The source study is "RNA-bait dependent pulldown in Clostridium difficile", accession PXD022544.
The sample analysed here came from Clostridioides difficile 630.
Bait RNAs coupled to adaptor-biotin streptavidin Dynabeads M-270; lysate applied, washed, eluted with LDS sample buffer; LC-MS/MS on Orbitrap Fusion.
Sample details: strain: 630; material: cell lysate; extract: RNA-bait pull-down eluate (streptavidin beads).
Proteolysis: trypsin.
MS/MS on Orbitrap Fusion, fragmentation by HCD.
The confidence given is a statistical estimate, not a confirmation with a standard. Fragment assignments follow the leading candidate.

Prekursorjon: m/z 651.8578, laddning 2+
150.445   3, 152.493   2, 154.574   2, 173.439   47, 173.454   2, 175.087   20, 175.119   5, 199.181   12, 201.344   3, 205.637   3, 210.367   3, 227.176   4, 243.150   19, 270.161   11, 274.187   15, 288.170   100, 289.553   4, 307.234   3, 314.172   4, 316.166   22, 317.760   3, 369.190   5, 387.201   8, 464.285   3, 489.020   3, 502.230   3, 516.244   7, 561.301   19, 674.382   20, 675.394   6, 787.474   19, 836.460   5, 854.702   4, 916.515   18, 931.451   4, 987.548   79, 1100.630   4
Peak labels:
288.17,a_2
987.55,y_9
316.17,b_2
175.09,a_1
674.38,y_6
561.30,y_5
787.47,y_7
916.52,y_8
274.19,y_2
199.18,LL-CO internal
387.20,b_3
516.24,b_4
369.19,b_3-H2O
175.12,y_1
314.17,IAE internal
1100.63,y_10
227.18,LL internal
Sequence: W[+15.9949]IAELLGTEVR
Conf.: 90%
Could also be: -
Modified residues: oxidation on W1 | Precursor mass error: +2.4 ppm | Share of listed intensity explained: 74% | Bond coverage: 8 of 10 | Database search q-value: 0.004 | Observed mass: 1301.701 Da